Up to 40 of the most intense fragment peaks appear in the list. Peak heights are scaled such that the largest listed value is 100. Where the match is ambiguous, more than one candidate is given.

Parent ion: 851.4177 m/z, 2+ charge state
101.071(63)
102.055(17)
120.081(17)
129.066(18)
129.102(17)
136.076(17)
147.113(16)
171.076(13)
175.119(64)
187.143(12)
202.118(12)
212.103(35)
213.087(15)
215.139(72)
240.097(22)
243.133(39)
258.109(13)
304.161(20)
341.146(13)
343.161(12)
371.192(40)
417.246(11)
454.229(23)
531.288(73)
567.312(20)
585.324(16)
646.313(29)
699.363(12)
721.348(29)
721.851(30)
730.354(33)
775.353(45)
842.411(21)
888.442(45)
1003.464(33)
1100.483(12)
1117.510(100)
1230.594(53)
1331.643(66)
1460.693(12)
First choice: LEQTLNDLEDNLER (prob. 0.99)
Molecular formula: C70H116N20O29
Calculated mass: 1700.8217 Da
Precursor mass error: -0.5 ppm
Explained intensity: 84%
Cleavages seen: 12 of 13
Residues the ladder does not order: L1-E2
Annotation: imm. Q = 101.071 | imm. E = 102.055 | y1 = 175.119 | a2 = 215.139 | internal-EQ-H2O = 240.097 | b2 = 243.133 | internal-EQ = 258.109 | y2 = 304.161 | internal-LND = 343.161 | b3 = 371.192 | y3 = 417.246 | b4-H2O = 454.229 | y4 = 531.288 | b5-H2O = 567.312 | b5 = 585.324 | y5 = 646.313 | b6 = 699.363 | y12-H2O^2 = 721.348 | y12-H2O^2 M+1 = 721.851 | y12^2 = 730.354 | y6 = 775.353 | p-H2O^2 = 842.411 | y7 = 888.442 | y8 = 1003.464 | y9-NH3 = 1100.483 | y9 = 1117.510 | y10 = 1230.594 | y11 = 1331.643

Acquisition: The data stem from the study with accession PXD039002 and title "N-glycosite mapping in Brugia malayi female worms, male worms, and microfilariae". Sample species: Brugia malayi. Conditions of this sample: material: whole worms; time: adult male; treatment: PNGase F deglycosylation in 18O water; extract: total tryptic peptides (no enrichment). Proteolytic enzyme: trypsin. The mass spectrometer used for acquisition was Q Exactive.